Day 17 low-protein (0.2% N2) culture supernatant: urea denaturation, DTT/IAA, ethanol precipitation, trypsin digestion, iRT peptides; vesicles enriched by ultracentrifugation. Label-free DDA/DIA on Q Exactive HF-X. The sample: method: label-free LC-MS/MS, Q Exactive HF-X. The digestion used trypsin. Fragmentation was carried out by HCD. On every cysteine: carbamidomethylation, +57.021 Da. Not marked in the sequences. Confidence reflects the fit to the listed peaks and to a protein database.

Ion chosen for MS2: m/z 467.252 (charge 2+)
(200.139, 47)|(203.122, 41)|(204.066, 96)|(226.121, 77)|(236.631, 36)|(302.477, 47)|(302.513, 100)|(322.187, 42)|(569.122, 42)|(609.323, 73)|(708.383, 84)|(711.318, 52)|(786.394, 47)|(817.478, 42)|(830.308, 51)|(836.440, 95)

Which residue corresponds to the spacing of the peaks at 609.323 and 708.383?
The gap comes to 99.060. The residue that fits is valine (V), residue mass 99.068.

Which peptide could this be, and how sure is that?
1. PQVTWFR	98%

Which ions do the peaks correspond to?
{"y(2)": 322.19, "y(4)": 609.32, "y(5)": 708.38, "y(6)": 836.44, "b(2)": 226.12}

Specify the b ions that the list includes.
b2.